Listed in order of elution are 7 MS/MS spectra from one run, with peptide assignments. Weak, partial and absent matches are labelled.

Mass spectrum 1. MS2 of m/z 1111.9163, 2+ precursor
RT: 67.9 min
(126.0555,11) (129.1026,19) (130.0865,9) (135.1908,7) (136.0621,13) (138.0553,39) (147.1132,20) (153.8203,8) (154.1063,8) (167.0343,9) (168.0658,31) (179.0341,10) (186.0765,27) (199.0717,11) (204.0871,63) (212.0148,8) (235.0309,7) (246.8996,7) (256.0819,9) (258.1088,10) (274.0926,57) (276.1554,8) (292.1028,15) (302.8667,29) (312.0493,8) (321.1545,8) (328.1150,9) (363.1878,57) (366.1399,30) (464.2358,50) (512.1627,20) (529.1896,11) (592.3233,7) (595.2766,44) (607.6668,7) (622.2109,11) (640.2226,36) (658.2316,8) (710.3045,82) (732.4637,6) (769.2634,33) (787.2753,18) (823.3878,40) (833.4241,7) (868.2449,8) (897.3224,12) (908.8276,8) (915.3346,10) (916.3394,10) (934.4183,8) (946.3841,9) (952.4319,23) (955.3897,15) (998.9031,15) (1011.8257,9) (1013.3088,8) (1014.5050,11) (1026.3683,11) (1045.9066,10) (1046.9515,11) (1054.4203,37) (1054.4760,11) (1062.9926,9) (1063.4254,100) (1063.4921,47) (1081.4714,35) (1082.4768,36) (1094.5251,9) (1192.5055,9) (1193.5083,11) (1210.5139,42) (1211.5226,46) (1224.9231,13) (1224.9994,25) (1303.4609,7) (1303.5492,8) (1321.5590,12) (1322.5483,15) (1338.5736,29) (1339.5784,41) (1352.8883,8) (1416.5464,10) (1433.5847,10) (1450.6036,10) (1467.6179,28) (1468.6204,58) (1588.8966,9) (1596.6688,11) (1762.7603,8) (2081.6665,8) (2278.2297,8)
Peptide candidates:
* ESES[Phospho]DQEQEEEIDMTSEK 55%
* ES[Phospho]ESDQEQEEEIDMTSEK 45%
The doubt is over which residue is modified.
Fragment annotation (best match):
147.1132,y1
276.1554,y2
363.1878,y3
464.2358,y4
595.2766,y5
710.3045,y6
823.3878,y7
952.4319,y8
1081.4714,y9
1210.5139,y10
1338.5736,y11
1467.6179,y12
1013.3088,b8
129.1026,y1-H2O
130.0865,y1-NH3
934.4183,y8-H2O
1192.5055,y10-H2O
1321.5590,y11-NH3
1450.6036,y12-NH3
199.0717,b2-H2O
328.1150,b3-H2O
658.2316,b6-H3PO4
787.2753,b7-H3PO4
915.3346,b8-H3PO4
916.3394,b8-H3PO4 M+1
1082.4768,y9 M+1
1193.5083,y10-H2O M+1
1211.5226,y10 M+1
1339.5784,y11 M+1

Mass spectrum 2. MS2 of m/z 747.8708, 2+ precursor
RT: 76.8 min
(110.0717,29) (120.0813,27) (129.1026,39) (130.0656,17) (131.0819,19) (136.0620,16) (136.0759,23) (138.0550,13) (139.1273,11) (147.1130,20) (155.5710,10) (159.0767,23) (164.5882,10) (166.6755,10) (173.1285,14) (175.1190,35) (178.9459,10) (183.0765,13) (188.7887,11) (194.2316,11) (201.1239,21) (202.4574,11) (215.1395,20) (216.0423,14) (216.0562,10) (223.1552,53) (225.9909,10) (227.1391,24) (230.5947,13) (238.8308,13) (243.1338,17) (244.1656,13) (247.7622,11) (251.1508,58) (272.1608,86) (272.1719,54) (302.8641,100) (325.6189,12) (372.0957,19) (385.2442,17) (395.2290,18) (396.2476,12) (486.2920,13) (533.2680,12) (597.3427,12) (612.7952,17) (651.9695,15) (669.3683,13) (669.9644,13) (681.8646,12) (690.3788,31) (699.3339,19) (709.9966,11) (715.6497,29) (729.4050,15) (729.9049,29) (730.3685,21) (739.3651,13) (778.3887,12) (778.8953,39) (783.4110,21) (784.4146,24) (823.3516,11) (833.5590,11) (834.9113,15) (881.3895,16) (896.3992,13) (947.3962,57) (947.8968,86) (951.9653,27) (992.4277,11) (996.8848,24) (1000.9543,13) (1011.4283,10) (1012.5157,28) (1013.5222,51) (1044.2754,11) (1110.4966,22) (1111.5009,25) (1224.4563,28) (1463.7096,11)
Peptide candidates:
* SALLTQNGTGS[Phospho]LPR 60%
* SALLTQNGT[Phospho]GSLPR 35%
The doubt is over which residue is modified.
Fragment annotation (best match):
175.1190,y1
272.1719,y2
881.3895,y8
159.0767,b2
272.1608,b3
385.2442,b4
486.2920,b5
669.3683,y7-H3PO4
783.4110,y8-H3PO4
992.4277,y9-NH3
1012.5157,b11-H3PO4
131.0819,a2
244.1656,a3

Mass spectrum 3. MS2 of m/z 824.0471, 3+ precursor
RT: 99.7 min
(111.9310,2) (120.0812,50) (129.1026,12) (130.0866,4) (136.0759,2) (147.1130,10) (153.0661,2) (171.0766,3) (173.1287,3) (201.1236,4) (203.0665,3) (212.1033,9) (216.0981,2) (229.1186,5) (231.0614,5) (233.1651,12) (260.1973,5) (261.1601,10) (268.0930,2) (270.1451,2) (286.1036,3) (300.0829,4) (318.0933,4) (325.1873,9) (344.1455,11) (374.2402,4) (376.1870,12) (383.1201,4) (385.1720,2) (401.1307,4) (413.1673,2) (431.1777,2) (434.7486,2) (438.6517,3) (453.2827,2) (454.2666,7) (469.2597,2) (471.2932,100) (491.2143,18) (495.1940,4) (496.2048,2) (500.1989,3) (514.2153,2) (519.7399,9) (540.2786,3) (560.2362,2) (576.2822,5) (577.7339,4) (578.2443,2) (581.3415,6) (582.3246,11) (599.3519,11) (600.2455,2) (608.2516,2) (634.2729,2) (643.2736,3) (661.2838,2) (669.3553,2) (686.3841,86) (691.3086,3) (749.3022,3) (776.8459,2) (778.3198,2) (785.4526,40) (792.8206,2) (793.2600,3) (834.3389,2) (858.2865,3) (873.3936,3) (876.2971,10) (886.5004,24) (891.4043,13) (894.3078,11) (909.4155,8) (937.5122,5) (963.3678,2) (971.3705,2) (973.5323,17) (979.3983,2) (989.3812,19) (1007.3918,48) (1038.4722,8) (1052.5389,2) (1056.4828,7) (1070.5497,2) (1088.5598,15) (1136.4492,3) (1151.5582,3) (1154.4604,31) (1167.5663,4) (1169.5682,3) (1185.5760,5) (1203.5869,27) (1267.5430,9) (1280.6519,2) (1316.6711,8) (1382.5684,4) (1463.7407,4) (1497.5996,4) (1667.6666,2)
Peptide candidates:
* KYS[Phospho]SC[Carbamidomethyl]STIFLDDSTVSQPNLK 45%
* KYSS[Phospho]C[Carbamidomethyl]STIFLDDSTVSQPNLK 40%
* KYSSC[Carbamidomethyl]S[Phospho]TIFLDDSTVSQPNLK 10%
The doubt is over which residue is modified.
Fragment annotation (best match):
147.1130,y1
260.1973,y2
374.2402,y3
471.2932,y4
599.3519,y5
686.3841,y6
785.4526,y7
886.5004,y8
973.5323,y9
1088.5598,y10
1203.5869,y11
1316.6711,y12
1463.7407,y13
793.2600,b6
894.3078,b7
1007.3918,b8
1154.4604,b9
577.7339,b9++
1267.5430,b10
634.2729,b10++
1382.5684,b11
1497.5996,b12
749.3022,b12++
792.8206,b13++
129.1026,y1-H2O
130.0866,y1-NH3
453.2827,y4-H2O
454.2666,y4-NH3
582.3246,y5-NH3
669.3553,y6-NH3
434.7486,y8-H2O++
1070.5497,y10-H2O
1185.5760,y11-H2O
608.2516,b5-H3PO4
876.2971,b7-H2O
438.6517,b7-H2O++
909.4155,b8-H3PO4
989.3812,b8-H2O
495.1940,b8-H2O++
1056.4828,b9-H3PO4
1136.4492,b9-H2O
1169.5682,b10-H3PO4
1667.6666,b14-H2O
834.3389,b14-H2O++
979.3983,a8
173.1287,int(TV-CO)
201.1236,int(TV)
203.0665,int(DS)
212.1033,int(PN)
216.0981,int(SQ)
229.1186,int(LD)
231.0614,int(DD)
233.1651,int(IF-CO)
261.1601,int(IF)
300.0829,int(DDS-H2O)
318.0933,int(DDS)
325.1873,int(PNL)
344.1455,int(LDD)
376.1870,int(FLD)
431.1777,int(LDDS)
491.2143,int(FLDD)
120.0812,imm(F)
136.0759,imm(Y)

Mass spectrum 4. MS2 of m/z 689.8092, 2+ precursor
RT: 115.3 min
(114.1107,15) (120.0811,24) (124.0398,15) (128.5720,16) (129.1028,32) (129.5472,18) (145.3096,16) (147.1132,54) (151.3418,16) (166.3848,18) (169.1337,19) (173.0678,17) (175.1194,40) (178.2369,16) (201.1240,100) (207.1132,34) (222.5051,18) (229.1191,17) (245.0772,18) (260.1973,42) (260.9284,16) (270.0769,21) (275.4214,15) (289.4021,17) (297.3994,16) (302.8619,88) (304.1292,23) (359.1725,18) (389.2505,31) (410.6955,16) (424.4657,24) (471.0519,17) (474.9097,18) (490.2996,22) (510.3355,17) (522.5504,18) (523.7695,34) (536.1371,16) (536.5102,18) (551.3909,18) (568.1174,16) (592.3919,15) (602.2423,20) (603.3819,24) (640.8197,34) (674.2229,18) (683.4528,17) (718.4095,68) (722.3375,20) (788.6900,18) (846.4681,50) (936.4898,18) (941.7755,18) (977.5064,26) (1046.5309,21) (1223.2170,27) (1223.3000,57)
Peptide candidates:
* SFS[Phospho]MQDLTTIR 98%
Fragment annotation:
175.1194,y1
389.2505,y3
490.2996,y4
603.3819,y5
718.4095,y6
846.4681,y7
977.5064,y8
1046.5309,y9-H3PO4
523.7695,y9-H3PO4++
304.1292,b3-H3PO4
207.1132,a2
640.8197,precursor-H3PO4++
120.0811,imm(F)

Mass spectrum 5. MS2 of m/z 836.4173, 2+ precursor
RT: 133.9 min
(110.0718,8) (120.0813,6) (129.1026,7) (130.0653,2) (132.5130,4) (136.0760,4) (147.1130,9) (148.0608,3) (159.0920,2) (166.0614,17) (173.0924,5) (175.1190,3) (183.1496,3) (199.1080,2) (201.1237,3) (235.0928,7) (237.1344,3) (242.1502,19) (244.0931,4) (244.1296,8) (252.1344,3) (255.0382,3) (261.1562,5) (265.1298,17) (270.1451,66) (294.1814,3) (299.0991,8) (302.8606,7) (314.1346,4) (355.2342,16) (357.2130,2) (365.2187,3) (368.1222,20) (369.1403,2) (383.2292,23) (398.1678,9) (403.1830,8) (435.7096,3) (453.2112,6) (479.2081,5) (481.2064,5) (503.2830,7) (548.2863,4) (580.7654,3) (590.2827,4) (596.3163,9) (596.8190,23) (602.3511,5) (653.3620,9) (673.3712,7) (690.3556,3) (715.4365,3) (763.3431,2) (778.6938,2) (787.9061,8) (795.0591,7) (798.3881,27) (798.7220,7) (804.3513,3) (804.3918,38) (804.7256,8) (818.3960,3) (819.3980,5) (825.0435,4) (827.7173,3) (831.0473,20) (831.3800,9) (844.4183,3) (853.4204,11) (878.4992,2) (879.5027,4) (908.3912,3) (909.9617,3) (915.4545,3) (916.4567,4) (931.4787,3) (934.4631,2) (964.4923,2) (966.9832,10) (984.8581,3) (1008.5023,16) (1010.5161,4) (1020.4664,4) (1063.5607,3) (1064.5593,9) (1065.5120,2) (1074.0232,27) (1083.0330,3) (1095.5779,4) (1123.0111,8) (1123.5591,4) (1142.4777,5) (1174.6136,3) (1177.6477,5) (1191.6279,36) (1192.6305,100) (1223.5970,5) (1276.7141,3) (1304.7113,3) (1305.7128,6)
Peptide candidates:
* S[Phospho]SLLPTDYLVEINK 50%
* SS[Phospho]LLPTDYLVEINK 50%
The doubt is over which residue is modified.
Fragment annotation (best match):
147.1130,y1
261.1562,y2
503.2830,y4
602.3511,y5
715.4365,y6
878.4992,y7
1191.6279,y10
596.3163,y10++
1304.7113,y11
255.0382,b2
368.1222,b3
481.2064,b4
129.1026,y1-H2O
244.1296,y2-NH3
357.2130,y3-NH3
270.1451,b3-H3PO4
383.2292,b4-H3PO4
453.2112,a4
314.1346,int(PTD)
590.2827,int(PTDYL)
136.0760,imm(Y)

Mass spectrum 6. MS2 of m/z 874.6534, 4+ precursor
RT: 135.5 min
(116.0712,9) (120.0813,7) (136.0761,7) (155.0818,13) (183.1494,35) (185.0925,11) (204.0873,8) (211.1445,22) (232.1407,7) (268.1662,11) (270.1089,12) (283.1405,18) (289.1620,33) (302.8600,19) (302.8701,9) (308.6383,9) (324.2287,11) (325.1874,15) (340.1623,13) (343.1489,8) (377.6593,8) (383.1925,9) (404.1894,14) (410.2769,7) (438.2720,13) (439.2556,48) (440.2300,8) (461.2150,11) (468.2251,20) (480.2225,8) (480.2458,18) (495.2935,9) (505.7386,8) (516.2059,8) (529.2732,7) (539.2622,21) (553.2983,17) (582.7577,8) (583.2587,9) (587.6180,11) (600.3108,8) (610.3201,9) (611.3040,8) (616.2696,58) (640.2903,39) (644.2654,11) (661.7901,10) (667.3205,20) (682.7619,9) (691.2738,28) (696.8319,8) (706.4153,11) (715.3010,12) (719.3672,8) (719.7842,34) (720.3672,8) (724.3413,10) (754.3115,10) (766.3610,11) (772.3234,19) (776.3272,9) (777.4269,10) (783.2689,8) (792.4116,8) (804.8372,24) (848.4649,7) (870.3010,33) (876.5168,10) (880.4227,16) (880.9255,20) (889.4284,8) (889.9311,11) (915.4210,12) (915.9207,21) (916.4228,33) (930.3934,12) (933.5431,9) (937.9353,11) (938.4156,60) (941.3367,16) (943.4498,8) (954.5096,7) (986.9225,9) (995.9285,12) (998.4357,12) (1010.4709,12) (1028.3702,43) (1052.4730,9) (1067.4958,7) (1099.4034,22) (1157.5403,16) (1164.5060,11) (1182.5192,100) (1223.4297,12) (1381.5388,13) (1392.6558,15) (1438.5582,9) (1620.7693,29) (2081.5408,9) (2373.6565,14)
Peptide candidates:
* SPPWAGAGGTGAGDPILDPGLGLGPGQASASS[Phospho]PDDGGR 99%
Fragment annotation:
232.1407,y2
289.1620,y3
404.1894,y4
616.2696,y6
308.6383,y6++
783.2689,y7
870.3010,y8
941.3367,y9
1028.3702,y10
1099.4034,y11
1381.5388,y14
691.2738,y14++
1438.5582,y15
719.7842,y15++
776.3272,y16++
804.8372,y17++
938.4156,y20++
995.9285,y21++
1052.4730,y22++
1157.5403,y24++
185.0925,b2
468.2251,b4
539.2622,b5
667.3205,b7
724.3413,b8
1010.4709,b12
1067.4958,b13
1182.5192,b14
1392.6558,b16
1620.7693,b18
343.1489,y7-H3PO4++
772.3234,y8-H3PO4
930.3934,y10-H3PO4
682.7619,y14-NH3++
889.4284,y20-H3PO4++
986.9225,y21-H2O++
1164.5060,b14-H2O
440.2300,a4
155.0818,int(PG)
183.1494,int(PI-CO)
211.1445,int(PI)
268.1662,int(PGL)
270.1089,int(GDP)
283.1405,int(PGQ)
324.2287,int(PIL)
325.1874,int(PGLG)
340.1623,int(GPGQ)
383.1925,int(GDPI)
438.2720,int(PGLGL)
439.2556,int(DPIL)
495.2935,int(PGLGLG)
889.9311,y20-H3PO4++ M+1

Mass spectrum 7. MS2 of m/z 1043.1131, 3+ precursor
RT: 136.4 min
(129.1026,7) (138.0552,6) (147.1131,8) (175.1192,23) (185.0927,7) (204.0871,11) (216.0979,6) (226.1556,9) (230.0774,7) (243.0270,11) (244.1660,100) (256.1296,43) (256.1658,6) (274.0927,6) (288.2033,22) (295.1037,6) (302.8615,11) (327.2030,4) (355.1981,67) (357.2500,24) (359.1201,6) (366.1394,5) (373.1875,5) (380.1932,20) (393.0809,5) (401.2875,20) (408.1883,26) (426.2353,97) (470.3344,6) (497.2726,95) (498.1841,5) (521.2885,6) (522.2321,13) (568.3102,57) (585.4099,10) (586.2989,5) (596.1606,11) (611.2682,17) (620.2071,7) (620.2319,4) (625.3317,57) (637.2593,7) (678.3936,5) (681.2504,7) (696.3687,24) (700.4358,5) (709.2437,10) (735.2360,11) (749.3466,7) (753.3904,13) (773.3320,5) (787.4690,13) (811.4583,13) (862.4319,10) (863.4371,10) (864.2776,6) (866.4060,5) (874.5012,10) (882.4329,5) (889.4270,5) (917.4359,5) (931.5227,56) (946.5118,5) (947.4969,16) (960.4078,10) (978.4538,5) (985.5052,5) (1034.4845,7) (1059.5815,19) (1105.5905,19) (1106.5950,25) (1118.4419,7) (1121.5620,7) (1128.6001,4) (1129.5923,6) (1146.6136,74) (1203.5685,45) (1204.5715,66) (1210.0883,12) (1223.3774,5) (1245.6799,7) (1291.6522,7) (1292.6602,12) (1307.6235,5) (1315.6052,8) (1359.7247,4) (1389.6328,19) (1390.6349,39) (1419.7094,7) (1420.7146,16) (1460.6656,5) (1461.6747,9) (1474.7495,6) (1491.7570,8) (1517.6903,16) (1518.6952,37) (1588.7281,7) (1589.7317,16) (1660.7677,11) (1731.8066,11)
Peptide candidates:
* [Gln->pyro-Glu]-QNS[Phospho]LNDEGC[Carbamidomethyl]QSDLEDNVSQGSSDALLLR 99%
Fragment annotation:
175.1192,y1
288.2033,y2
401.2875,y3
585.4099,y5
700.4358,y6
787.4690,y7
874.5012,y8
931.5227,y9
1059.5815,y10
1146.6136,y11
1245.6799,y12
1359.7247,y13
1474.7495,y14
393.0809,b3
620.2071,b5
735.2360,b6
864.2776,b7
521.2885,y10-H2O++
1128.6001,y11-H2O
1129.5923,y11-NH3
295.1037,b3-H3PO4
408.1883,b4-H3PO4
522.2321,b5-H3PO4
637.2593,b6-H3PO4
359.1201,int(NDE)

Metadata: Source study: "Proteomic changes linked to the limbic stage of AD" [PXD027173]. In terms of species, the sample is from Homo sapiens. Protease for the digest: trypsin. How were the spectra acquired? On Q Exactive HF, using HCD.